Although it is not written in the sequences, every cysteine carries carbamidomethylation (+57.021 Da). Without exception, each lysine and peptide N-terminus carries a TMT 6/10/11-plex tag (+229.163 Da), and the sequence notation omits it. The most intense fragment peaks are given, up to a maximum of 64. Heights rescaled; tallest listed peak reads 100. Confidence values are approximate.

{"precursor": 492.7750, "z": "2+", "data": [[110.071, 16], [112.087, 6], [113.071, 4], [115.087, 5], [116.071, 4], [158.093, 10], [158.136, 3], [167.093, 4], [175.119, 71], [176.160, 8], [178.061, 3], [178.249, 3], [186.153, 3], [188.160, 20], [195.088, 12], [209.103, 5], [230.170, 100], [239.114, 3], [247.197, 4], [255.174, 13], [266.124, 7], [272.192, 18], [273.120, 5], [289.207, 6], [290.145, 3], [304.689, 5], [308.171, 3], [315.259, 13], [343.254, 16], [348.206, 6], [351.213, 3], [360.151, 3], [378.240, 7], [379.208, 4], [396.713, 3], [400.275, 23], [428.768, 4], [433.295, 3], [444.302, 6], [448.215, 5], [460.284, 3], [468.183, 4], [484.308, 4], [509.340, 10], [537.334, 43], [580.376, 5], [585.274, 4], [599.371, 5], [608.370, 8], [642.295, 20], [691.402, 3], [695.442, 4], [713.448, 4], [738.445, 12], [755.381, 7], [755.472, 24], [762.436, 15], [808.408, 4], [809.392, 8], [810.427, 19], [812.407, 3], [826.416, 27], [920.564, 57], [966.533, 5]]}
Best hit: LGHASDR
Probability: 99%
PTMs: only the fixed ones | Calculated mass: 983.5351 Da | Intensity explained: 54% | Species: Homo sapiens | Neutral mass: 983.535 Da | Residues the ladder does not order: none
Peak identities: 110.071: imm H, 112.087: imm R-NH3, 158.093: y(1)-NH3, 175.119: y(1), 230.170: tag ion, 266.124: internal-GHA, 273.120: y(2)-NH3, 290.145: y(2), 304.689: b(4)²⁺, 315.259: a(1), 343.254: b(1), 348.206: b(5)²⁺, 360.151: y(3)-NH3, 396.713: b(6)-H2O²⁺, 400.275: b(2), 448.215: y(4), 509.340: a(3), 537.334: b(3), 580.376: a(4), 585.274: y(5), 608.370: b(4), 642.295: y(6), 810.427: b(6)

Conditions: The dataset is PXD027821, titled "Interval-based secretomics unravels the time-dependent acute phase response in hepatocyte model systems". Source species: Homo sapiens. Sample details: material: secretome (cell culture supernatant). Digestion was done with trypsin. MS used: Q Exactive.